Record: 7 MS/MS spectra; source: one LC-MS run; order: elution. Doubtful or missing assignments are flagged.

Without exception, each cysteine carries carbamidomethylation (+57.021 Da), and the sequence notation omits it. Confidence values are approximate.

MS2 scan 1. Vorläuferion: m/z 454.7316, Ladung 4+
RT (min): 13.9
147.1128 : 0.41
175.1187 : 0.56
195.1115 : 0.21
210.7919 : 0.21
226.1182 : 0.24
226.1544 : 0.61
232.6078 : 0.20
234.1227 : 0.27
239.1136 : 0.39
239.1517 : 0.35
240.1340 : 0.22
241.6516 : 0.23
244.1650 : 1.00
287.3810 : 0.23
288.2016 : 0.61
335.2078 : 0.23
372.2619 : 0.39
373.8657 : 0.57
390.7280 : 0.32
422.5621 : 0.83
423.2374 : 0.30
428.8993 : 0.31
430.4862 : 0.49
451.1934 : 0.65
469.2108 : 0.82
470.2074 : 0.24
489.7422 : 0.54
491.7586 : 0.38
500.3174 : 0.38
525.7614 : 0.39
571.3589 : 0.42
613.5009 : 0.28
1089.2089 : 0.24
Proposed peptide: HTETVDKGLS(+79.97)PAQKPK [fairly high]
Annotated peaks: 147.1128 y1, 244.1650 y2, 372.2619 y3, 500.3174 y4, 571.3589 y5, 239.1136 b2, 469.2108 b4, 226.1544 y2-H2O, 451.1934 b4-H2O, 525.7614 b10-H3PO4^2

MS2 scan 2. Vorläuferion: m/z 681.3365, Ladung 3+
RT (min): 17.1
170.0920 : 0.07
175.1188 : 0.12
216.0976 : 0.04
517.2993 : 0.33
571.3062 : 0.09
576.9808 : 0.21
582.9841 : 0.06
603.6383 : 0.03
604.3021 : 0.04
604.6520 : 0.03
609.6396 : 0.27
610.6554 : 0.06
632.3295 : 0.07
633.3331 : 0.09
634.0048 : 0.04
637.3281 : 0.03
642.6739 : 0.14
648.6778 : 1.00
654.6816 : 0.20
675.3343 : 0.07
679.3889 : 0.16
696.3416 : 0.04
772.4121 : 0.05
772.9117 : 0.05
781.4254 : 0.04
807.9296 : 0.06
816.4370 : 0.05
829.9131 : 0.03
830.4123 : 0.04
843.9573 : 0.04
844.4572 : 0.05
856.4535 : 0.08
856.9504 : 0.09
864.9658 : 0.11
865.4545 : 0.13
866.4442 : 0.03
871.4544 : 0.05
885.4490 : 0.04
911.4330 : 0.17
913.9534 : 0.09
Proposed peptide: GGTPAGSTRGS(+79.97)PTRPNPPVR [medium]; alternatively GGTPAGS(+79.97)TRGSPTRPNPPVR [very low]
The site of the modification is ambiguous.
Annotated peaks (top candidate): 175.1188 y1, 679.3889 y6, 517.2993 y9^2, 829.9131 y15^2, 913.9534 y17^2, 609.6396 y17^3, 216.0976 b3, 816.4370 y16-H3PO4^2, 864.9658 y17-H3PO4^2, 911.4330 b11-H3PO4, 885.4490 b19-H3PO4^2, 648.6778 parent-H3PO4^3, 675.3343 parent-H2O^3, 830.4123 y15^2 M+1

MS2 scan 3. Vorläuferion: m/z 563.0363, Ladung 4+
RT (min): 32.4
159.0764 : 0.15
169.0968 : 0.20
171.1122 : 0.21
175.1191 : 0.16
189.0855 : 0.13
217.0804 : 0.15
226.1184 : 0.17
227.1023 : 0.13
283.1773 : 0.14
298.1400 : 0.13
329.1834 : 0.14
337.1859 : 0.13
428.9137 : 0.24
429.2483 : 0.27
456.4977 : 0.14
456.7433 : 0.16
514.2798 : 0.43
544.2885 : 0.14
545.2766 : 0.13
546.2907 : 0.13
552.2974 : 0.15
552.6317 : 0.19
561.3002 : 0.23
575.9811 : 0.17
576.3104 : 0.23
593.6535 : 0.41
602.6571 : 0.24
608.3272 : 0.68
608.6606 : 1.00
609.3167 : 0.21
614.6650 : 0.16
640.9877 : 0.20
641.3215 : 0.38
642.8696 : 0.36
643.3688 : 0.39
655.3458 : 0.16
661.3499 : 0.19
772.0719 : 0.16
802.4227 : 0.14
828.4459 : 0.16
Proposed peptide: GLGTPAEATS(+79.97)PPRPRPGPTGPR [medium]; alternatively GLGTPAEAT(+79.97)SPPRPRPGPTGPR [very low]; alternatively GLGT(+79.97)PAEATSPPRPRPGPTGPR [very low]
The site of the modification is ambiguous.
Annotated peaks (top candidate): 175.1191 y1, 642.8696 y12^2, 428.9137 y12^3, 171.1122 b2, 329.1834 b4, 640.9877 b19^3, 609.3167 b13-H3PO4^2, 429.2483 y12^3 M+1, 641.3215 b19^3 M+1, 643.3688 y12^2 M+1

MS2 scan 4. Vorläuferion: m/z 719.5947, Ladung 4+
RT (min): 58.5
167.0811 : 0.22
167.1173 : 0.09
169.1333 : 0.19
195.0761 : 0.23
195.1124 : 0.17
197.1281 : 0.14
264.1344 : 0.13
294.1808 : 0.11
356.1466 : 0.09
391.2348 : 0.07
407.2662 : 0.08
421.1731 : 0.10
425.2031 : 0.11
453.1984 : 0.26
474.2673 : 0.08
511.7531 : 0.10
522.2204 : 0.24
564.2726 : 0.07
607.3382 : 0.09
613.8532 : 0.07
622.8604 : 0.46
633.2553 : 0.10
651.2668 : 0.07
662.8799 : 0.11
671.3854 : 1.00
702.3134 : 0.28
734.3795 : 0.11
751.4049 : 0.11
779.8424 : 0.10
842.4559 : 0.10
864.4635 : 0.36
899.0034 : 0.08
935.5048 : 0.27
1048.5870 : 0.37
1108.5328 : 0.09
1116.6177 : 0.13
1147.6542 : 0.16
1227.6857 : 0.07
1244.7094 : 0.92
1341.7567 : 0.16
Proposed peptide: ESSRDTS(+79.97)PVRSFQPLGPGYGISQSSR [very low]; alternatively ESS(+79.97)RDTSPVRSFQPLGPGYGISQSSR [very low]; alternatively ES(+79.97)SRDTSPVRSFQPLGPGYGISQSSR [very low]; alternatively ESSRDTSPVRSFQPLGPGY(+79.97)GISQSSR [very low]
The site of the modification is ambiguous.
Annotated peaks (top candidate): 564.2726 y5, 734.3795 y7, 1108.5328 y11, 633.2553 b11-NH3^2

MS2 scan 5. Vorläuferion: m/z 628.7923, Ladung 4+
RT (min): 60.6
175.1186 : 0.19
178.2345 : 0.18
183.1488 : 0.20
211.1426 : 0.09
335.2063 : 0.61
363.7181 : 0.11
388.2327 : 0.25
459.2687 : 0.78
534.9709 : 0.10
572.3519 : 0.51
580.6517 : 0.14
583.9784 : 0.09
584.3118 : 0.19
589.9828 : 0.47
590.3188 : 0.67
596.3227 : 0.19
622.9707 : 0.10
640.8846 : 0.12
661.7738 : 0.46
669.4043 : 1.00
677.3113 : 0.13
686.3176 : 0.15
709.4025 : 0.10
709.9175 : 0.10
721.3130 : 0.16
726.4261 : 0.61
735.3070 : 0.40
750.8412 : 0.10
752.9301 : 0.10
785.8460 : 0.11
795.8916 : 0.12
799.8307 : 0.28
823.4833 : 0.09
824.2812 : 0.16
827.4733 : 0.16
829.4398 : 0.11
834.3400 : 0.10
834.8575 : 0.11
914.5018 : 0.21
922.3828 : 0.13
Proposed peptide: KS(+79.97)SGDGPDLRDNFESTGPLANVR [low]; alternatively KSS(+79.97)GDGPDLRDNFESTGPLANVR [low]
The site of the modification is ambiguous.
Annotated peaks (top candidate): 175.1186 y1, 388.2327 y3, 459.2687 y4, 572.3519 y5, 669.4043 y6, 335.2063 y6^2, 726.4261 y7, 363.7181 y7^2, 827.4733 y8, 914.5018 y9, 824.2812 b8, 661.7738 b12^2, 735.3070 b13^2, 799.8307 b14^2, 922.3828 b17^2, 709.4025 y7-NH3, 686.3176 b13-H3PO4^2, 750.8412 b14-H3PO4^2, 834.3400 b15-H2O^2, 183.1488 int(PL-CO), 211.1426 int(PL)

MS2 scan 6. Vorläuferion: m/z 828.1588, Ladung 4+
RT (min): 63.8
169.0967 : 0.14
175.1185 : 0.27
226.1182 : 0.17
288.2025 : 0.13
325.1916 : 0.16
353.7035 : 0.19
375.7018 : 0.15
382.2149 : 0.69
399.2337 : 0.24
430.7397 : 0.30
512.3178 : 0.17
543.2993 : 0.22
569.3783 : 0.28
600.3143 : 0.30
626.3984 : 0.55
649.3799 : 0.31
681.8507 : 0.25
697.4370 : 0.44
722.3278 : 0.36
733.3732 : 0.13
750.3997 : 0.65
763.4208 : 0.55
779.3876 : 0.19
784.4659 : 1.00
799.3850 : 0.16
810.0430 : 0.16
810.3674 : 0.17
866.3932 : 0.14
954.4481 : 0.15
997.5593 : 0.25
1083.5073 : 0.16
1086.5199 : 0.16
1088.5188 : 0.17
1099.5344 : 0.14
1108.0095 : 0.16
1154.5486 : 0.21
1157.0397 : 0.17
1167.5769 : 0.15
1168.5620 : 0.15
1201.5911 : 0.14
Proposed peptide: RLEIHGGPPQNYISS(+79.97)HTSEENVSAGPAILR [very low]; alternatively RLEIHGGPPQNYISSHTS(+79.97)EENVSAGPAILR [very low]; alternatively RLEIHGGPPQNYIS(+79.97)SHTSEENVSAGPAILR [very low]; alternatively RLEIHGGPPQNYISSHT(+79.97)SEENVSAGPAILR [very low]
The site of the modification is ambiguous.
Annotated peaks (top candidate): 175.1185 y1, 288.2025 y2, 569.3783 y5, 626.3984 y6, 697.4370 y7, 784.4659 y8, 399.2337 b3, 512.3178 b4, 649.3799 b5, 325.1916 b5^2, 353.7035 b6^2, 763.4208 b7, 382.2149 b7^2, 430.7397 b8^2, 543.2993 b10^2, 600.3143 b11^2, 681.8507 b12^2, 1083.5073 b19-H2O^2, 169.0967 int(PA), 226.1182 int(PQ)

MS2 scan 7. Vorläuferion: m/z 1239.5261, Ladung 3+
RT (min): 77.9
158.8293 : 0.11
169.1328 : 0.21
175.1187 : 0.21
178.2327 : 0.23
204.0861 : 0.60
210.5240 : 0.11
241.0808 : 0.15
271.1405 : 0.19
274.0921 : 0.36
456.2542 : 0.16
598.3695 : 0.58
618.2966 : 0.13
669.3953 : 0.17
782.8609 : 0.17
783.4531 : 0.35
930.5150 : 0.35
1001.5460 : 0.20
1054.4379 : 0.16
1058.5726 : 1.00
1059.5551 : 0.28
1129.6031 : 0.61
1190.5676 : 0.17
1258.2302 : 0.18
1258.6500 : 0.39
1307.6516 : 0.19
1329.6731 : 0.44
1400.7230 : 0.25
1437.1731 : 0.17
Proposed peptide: GVNFAEEPMRS(+79.97)DSENGEEEEAAEAGAFNAPVINR [low]; alternatively GVNFAEEPMRSDS(+79.97)ENGEEEEAAEAGAFNAPVINR [low]
The site of the modification is ambiguous.
Annotated peaks (top candidate): 175.1187 y1, 598.3695 y5, 669.3953 y6, 783.4531 y7, 930.5150 y8, 1001.5460 y9, 1058.5726 y10, 1129.6031 y11, 1258.6500 y12, 1329.6731 y13, 1400.7230 y14, 271.1405 b3, 618.2966 b6

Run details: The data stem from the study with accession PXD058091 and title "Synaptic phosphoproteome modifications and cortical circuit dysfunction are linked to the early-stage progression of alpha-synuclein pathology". Organism of origin: Mus musculus. The sample: strain: C57; material: sensorimotor cortex homogenate; treatment: alpha-synuclein preformed fibrils; time: 3 months post-injection; extract: phosphopeptide enrichment (PolyMAC). The protease here was trypsin. Setup: Orbitrap Fusion Lumos, HCD.